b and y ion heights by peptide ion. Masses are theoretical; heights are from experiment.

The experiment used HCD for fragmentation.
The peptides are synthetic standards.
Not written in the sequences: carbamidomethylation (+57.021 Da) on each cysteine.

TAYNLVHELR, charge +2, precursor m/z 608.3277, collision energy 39
[173.0921,48](b2) [175.1190,48](y1) [288.2030,68](y2)
[336.1554,11](b3) [383.7321,5](y6^2) [417.2456,29](y3)
[440.7536,6](y7^2) [450.1983,10](b4) [522.2853,7](y8^2)
[554.3045,100](y4) [557.8038,1](y9^2) [563.2824,9](b5)
[653.3729,96](y5) [766.4570,54](y6) [880.4999,74](y7)
[1043.5632,46](y8) [1114.6003,4](y9)

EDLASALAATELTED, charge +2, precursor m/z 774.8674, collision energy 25
[134.0448,28](y1) [245.0768,100](b2) [263.0874,46](y2)
[358.1609,21](b3) [364.1351,52](y3) [429.1980,24](b4)
[477.2191,20](y4) [587.2672,28](b6) [700.3512,58](b7)
[771.3883,33](b8) [842.4254,31](b9) [849.3836,21](y8)

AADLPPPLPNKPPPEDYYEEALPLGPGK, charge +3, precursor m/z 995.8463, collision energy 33
[143.0815,16](b2) [147.1128,5](y1) [204.1343,5](y2)
[258.1085,90](b3) [301.1870,26](y3) [358.2085,47](y4)
[371.1925,7](b4) [441.2582,4](y9^2) [468.2453,8](b5)
[471.2926,3](y5) [568.3453,100](y6) [681.4294,9](y7)
[752.4665,11](y8) [881.5091,8](y9) [887.9304,6](y16^2)
[936.4567,11](y17^2) [1010.5517,9](y10) [1106.0520,4](y20^2)
[1173.6150,9](y11) [1259.6469,8](y23^2) [1308.1732,7](y24^2)
[1336.6783,5](y12) [1871.9061,5](y17)

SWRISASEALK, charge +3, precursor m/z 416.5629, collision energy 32
[147.1128,100](y1) [215.6135,7](b3^2) [260.1969,34](y2)
[274.1186,16](b2) [331.2340,37](y3) [430.2197,35](b3)
[460.2766,14](y4) [487.7851,32](y9^2) [543.3038,15](b4)
[547.3086,38](y5) [580.8248,30](y10^2) [618.3457,16](y6)
[630.3358,19](b5) [701.3729,15](b6) [705.3777,10](y7)
[788.4050,7](b7) [917.4476,6](b8)

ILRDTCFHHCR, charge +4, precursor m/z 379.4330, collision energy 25
[175.1190,1](y1) [236.6079,3](y3^2) [249.6554,1](b4^2)
[305.1374,3](y4^2) [335.1496,2](y2) [378.6716,1](y5^2)
[380.1945,2](b6^2) [430.1856,10](y9^3) [458.6869,1](y6^2)
[467.8803,100](y10^3) [472.2085,9](y3) [509.2107,2](y7^2)
[566.7242,1](y8^2) [609.2674,3](y4)

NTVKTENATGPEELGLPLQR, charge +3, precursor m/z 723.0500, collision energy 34
[175.1190,22](y1) [216.0979,14](b2) [257.1608,10](y4^2)
[303.1775,5](y2) [315.1663,7](b3) [394.2009,2](b7^2)
[416.2616,5](y3) [480.2433,2](b9^2) [513.3143,89](y4)
[576.3246,3](y10^2) [621.8017,2](b12^2) [626.3984,12](y5)
[673.3515,4](b6) [683.4199,100](y6) [686.3230,3](b13^2)
[690.8777,13](y13^2) [787.3945,6](b7) [796.5040,29](y7)
[858.4316,5](b8) [925.5466,15](y8) [959.4792,6](b9)
[1016.5007,6](b10) [1054.5891,4](y9) [1151.6418,5](y10)
[1208.6633,4](y11) [1371.6387,2](b13)

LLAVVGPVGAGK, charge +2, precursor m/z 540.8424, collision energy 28
[147.1128,9](y1) [204.1343,3](y2) [227.1754,77](b2)
[298.2125,55](b3) [332.1928,6](y4) [342.7056,3](y8^2)
[397.2809,28](b4) [427.7584,4](y10^2) [496.3493,8](b5)
[528.3140,24](y6) [585.3355,84](y7) [684.4039,85](y8)
[783.4723,32](y9) [854.5094,100](y10) [967.5935,4](y11)

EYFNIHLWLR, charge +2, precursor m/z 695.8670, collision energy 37
[175.1190,37](y1) [288.2030,15](y2) [293.1132,35](b2)
[362.7163,22](y5^2) [440.1816,5](b3) [474.2823,42](y3)
[476.2798,5](y7^2) [549.8140,7](y8^2) [554.2245,4](b4)
[587.3664,59](y4) [631.3456,1](y9^2) [667.3086,2](b5)
[724.4253,100](y5) [804.3675,3](b6) [837.5094,32](y6)
[951.5523,44](y7) [1098.6207,33](y8) [1261.6841,2](y9)

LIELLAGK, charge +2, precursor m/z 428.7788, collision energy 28
[147.1128,2](y1) [194.6314,1](y4^2) [204.1343,10](y2)
[227.1754,20](b2) [275.1714,17](y3) [356.2180,10](b3)
[372.2367,2](y7^2) [388.2554,12](y4) [469.3021,1](b4)
[501.3395,14](y5) [582.3861,1](b5) [630.3821,100](y6)
[743.4662,21](y7)

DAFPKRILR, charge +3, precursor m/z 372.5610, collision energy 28
[175.1190,4](y1) [187.0713,7](b2) [201.1472,1](y3^2)
[279.1977,1](y4^2) [288.2030,1](y2) [334.1397,1](b3)
[343.2452,3](y5^2) [358.1979,1](b6^2) [391.7716,100](y6^2)
[401.2871,1](y3) [465.3058,55](y7^2) [500.8244,8](y8^2)
[557.3882,1](y4) [685.4832,1](y5) [782.5359,1](y6)